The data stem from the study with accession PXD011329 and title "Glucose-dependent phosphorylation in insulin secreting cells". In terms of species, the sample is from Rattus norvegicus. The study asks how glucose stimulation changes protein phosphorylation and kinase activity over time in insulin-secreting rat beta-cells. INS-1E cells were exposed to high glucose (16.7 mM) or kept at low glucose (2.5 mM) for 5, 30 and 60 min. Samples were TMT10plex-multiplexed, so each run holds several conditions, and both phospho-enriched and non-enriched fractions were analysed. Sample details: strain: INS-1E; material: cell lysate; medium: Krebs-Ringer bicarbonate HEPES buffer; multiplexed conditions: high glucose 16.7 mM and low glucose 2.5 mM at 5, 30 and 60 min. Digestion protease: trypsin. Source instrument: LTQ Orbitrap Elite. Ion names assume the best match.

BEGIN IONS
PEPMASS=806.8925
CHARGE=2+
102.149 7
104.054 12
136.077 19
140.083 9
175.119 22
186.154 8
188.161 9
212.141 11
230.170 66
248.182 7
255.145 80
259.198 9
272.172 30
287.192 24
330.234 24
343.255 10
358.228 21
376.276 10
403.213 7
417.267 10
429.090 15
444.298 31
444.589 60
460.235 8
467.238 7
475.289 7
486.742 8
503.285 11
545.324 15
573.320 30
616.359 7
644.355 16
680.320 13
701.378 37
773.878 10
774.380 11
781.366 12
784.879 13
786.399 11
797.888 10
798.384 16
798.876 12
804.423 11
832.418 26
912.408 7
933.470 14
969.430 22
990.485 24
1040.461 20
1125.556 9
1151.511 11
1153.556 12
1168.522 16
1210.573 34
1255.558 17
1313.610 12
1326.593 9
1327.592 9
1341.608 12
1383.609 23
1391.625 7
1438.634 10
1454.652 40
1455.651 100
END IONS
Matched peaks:
104.054,immonium M
136.077,immonium Y
175.119,y(1)
230.170,intact tag
255.145,y(2)-NH3
259.198,a(1)
272.172,y(2)
287.192,b(1)
330.234,a(2)
358.228,b(2)
403.213,y(3)
417.267,a(3)
460.235,y(4)
545.324,a(4)
573.320,b(4)
616.359,a(5)
644.355,b(5)
680.320,y(6)
701.378,b(6)
781.366,y(7)
797.888,parent-H2O++
798.384,parent-NH3++
804.423,a(7)
832.418,b(7)
912.408,y(8)
933.470,b(8)
969.430,y(9)
990.485,b(9)
1040.461,y(10)
1125.556,a(10)
1153.556,b(10)
1168.522,y(11)
1210.573,b(11)
1255.558,y(12)
1313.610,a(12)
1326.593,y(13)
1327.592,y(13) 13C
1341.608,b(12)
Peptide: [+229.1629]-GASQAGMTGYGMPR (confidence 99%)
Precursor error: +0.3 ppm; Intensity explained: 62%; Backbone bonds with an ion: 13 of 13; Observed mass: 1611.770 Da; Residues whose order the peaks leave open: none